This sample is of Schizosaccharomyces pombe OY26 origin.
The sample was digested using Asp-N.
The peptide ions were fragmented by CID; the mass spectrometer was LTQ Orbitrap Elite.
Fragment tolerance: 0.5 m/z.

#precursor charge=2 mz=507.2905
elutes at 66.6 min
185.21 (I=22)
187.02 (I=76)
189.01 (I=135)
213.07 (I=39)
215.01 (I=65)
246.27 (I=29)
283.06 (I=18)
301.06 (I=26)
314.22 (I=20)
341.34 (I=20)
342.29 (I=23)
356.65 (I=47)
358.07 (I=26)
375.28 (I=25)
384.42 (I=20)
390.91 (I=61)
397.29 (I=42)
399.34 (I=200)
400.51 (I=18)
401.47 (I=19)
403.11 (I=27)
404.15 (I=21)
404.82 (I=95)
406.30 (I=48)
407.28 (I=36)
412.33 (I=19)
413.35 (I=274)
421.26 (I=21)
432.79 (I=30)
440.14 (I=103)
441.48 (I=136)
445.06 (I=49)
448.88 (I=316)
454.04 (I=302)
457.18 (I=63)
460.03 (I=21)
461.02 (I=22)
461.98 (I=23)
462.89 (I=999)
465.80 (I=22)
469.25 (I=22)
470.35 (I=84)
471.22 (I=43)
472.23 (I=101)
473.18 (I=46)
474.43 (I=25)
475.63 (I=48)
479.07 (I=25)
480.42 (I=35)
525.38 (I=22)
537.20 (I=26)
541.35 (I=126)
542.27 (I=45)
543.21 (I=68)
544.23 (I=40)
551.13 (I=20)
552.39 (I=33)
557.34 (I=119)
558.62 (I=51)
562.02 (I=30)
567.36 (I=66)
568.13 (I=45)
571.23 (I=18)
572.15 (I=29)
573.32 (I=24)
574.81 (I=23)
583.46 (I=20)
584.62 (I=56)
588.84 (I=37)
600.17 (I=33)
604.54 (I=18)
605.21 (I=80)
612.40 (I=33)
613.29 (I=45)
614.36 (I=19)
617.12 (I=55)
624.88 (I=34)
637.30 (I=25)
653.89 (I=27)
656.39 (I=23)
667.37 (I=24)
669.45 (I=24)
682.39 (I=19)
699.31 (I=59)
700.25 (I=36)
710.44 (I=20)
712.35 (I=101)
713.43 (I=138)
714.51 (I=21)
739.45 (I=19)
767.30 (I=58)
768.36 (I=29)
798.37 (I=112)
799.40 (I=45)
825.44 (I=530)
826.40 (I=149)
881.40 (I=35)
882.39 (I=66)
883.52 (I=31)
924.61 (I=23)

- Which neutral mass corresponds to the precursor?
  Taking the proton mass 1.00728 off the m/z and then multiplying by 2 gives 1012.566 Da.

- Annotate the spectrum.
  y2 189.01, y5 557.34, y6 656.39, y7 713.43, b3 301.06, b4 358.07, b5 457.18, b6 613.29, b7 712.35, b8 825.44, b8++ 413.35, b9++ 462.89, b3-H2O 283.06, b5-NH3 440.14, b6 13C 614.36, y7 13C 714.51, b8 13C 826.40

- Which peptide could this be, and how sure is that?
  DGQGVRVIVA, almost certain, 99%